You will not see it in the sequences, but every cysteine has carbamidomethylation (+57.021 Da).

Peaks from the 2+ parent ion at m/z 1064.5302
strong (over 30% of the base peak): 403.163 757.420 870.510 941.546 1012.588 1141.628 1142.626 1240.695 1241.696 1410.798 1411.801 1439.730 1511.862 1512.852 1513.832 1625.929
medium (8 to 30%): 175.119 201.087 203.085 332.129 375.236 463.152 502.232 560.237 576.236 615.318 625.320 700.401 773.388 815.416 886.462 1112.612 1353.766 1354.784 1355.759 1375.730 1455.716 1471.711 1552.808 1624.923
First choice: DM[Oxidation]EALLPLM[Oxidation]NMVIYSIDK
Est. probability: 35%
Alternative assignments: DM[Oxidation]EALLPLMNM[Oxidation]VIYSIDK (prob. 25%)
The doubt is over which residue is modified.
Neutral mass: 2127.046 Da
Interpreted peaks, assuming the first:
- b4, 463.152
- b5, 576.236
- y5, 625.320
- y12-CH4SO, 1375.730
- y12, 1439.730
- y13, 1552.808

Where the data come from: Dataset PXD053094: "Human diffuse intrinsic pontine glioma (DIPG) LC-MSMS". The sample was prepared from Homo sapiens. The sample: material: anti-Flag immunoprecipitate from whole-cell lysate; extract: Flag affinity pull-down, SDS-PAGE gel bands. Protein cleavage by trypsin. The peptide ions were fragmented by HCD; the mass spectrometer was Q Exactive HF.